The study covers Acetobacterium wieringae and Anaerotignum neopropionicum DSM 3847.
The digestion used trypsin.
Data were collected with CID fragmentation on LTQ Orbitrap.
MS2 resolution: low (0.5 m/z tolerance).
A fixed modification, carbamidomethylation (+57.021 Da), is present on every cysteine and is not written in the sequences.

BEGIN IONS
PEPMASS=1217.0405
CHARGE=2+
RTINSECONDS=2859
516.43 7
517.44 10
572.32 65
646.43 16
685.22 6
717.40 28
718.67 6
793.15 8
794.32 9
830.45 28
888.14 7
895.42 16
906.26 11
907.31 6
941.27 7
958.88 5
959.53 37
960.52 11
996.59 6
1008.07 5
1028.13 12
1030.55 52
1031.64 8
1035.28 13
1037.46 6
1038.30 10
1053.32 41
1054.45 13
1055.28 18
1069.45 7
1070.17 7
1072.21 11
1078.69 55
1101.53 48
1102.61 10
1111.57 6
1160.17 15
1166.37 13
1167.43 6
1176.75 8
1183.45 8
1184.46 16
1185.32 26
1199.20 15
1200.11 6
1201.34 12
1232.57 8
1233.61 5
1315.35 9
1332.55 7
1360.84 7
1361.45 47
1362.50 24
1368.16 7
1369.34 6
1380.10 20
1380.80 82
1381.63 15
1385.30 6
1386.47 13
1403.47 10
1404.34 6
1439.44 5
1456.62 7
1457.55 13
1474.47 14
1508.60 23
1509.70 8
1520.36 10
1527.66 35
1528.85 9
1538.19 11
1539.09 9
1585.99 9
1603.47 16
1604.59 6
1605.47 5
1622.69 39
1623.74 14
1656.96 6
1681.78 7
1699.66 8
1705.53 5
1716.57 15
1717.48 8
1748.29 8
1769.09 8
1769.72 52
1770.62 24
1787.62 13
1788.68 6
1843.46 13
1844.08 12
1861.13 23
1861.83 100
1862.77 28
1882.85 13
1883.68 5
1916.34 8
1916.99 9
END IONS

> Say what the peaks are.
* 517.44 = y5
* 646.43 = y6
* 717.40 = y7
* 830.45 = y8
* 959.53 = y9
* 1030.55 = y10
* 1101.53 = y11
* 1232.57 = y12
* 1361.45 = y13
* 1508.60 = y14
* 1622.69 = y15
* 1769.72 = y16
* 1882.85 = y17
* 1028.13 = y19^2+
* 1078.69 = y20^2+
* 1160.17 = y21^2+
* 1072.21 = b9
* 1201.34 = b10
* 1332.55 = b11
* 1403.47 = b12
* 1474.47 = b13
* 1603.47 = b14
* 1716.57 = b15
* 1787.62 = b16
* 793.15 = b7-18
* 794.32 = b7-17
* 1055.28 = b9-17
* 1183.45 = b10-18
* 1184.46 = b10-17
* 1315.35 = b11-17
* 1386.47 = b12-17
* 1456.62 = b13-18
* 1457.55 = b13-17
* 1699.66 = b15-17
* 960.52 = y9 isotope
* 1031.64 = y10 isotope
* 1102.61 = y11 isotope
* 1233.61 = y12 isotope
* 1362.50 = y13 isotope
* 1404.34 = b12 isotope
* 1509.70 = y14 isotope
* 1623.74 = y15 isotope
* 1717.48 = b15 isotope
* 1770.62 = y16 isotope
* 1788.68 = b16 isotope
* 1883.68 = y17 isotope

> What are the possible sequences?
1. NYTGDIM[+15.9949]NFEMAAELAEAEGIK | 0.90

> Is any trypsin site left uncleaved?
It has none.

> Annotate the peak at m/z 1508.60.
Assignment for m/z 1508.60: y14, i.e. the last 14 residues (FEMAAELAEAEGIK), charge 1+.

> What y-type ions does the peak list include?
y5, y6, y7, y8, y9, y10, y11, y12, y13, y14, y15, y16, y17, y19, y20 and y21.

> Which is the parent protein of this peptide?
phosphoenolpyruvate--glycerone phosphotransferase (dhaK_1, A0A1F2PKU9, Acetobacterium wieringae), residues 105 to 126.